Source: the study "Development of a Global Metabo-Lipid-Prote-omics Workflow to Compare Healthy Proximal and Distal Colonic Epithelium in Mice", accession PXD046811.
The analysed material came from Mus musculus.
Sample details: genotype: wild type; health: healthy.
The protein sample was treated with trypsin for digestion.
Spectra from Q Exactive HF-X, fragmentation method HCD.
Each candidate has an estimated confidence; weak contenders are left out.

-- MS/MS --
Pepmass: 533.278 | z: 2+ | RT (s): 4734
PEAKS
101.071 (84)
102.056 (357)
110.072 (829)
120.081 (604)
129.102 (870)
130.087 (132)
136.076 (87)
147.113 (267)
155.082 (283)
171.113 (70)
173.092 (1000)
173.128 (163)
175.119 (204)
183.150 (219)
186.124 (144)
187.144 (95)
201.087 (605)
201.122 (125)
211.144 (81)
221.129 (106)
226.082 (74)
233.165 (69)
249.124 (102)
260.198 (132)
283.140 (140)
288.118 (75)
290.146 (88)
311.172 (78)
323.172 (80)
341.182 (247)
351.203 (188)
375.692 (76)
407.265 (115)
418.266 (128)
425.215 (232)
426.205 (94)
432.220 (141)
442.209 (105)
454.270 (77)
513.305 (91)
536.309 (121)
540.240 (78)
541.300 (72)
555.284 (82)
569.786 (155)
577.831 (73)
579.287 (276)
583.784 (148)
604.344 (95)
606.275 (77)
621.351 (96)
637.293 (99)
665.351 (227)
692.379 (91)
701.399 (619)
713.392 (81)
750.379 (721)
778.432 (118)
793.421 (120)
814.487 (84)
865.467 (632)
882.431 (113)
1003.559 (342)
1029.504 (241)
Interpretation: AESLEEFIK (confident, 99%)
Formula: C48H76N10O17; Monoisotopic mass: 1064.5390 Da; Share of listed intensity explained: 39%; Protein: Laminin subunit alpha-2 (Lama2, Q60675); Residues: 1671-1679; Precursor neutral mass: 1064.541 Da; Order not fixed by the main ion series: A1-E2
Annotated peaks:
imm E	102.056
imm F	120.081
y1-18	129.102
y1-17	130.087
y1	147.113
a2	173.092
b2	201.087
y2	260.198
b3	288.118
y3	407.265
y4	536.309
y5	665.351
y6	778.432
y7	865.467
Another precursor seems to contribute: QNISPDKIPWSALK, charge 3, m/z 532.97; its peaks: y4 418.266, y5 604.344, y6 701.399, y7 814.487